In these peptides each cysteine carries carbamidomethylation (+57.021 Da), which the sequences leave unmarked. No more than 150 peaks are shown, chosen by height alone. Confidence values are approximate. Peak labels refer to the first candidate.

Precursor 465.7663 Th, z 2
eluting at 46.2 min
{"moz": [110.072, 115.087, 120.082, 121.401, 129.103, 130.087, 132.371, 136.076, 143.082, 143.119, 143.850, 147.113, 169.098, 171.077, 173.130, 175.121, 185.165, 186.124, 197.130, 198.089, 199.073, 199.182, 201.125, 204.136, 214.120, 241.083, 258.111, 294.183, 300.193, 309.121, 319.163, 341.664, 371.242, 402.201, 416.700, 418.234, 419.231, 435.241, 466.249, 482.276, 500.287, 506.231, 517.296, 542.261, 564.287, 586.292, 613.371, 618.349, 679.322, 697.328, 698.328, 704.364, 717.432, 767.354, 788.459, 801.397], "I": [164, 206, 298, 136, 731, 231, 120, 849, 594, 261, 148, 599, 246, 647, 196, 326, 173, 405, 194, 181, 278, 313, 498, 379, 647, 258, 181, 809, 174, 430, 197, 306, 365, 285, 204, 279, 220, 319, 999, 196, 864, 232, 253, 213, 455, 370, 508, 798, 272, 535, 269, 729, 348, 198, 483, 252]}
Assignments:
ion	m/z
y1 +K	147.11
y2 +G	204.14
y3 +D	319.16
y4 +V	418.23
y5 +V	517.30
y6 +T	618.35
y8 +AV	788.46
b2 +AA	143.08
b3 +A	214.12
y1-H2O	129.10
y1-NH3	130.09
a2	115.09
a3	186.12
int(VTV)	300.19
Proposed sequence: AAAVTVVDGK
Assignment confidence: 0.99
PTMs: none | Molecular formula: C40H71N11O14 | Precursor error: -0.2 ppm | Share of listed intensity explained: 29% | Bonds covered: 8 of 9 | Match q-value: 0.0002 | Source protein: Patterned Expression Site (pes-8, A0A4V0INE6) | Position in protein: 260-269 | Neutral mass: 929.518 Da | Stretches of unproven order: none

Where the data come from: The sample under study is from Caenorhabditis elegans. Conditions of this sample: material: whole body; genotype: wild type; treatment: Pseudomonas lurida MYb11; time: 12 h post L4 (young adult); medium: peptone-free medium plates. The proteins had been digested by trypsin. Acquisition: HCD on Orbitrap Fusion Lumos.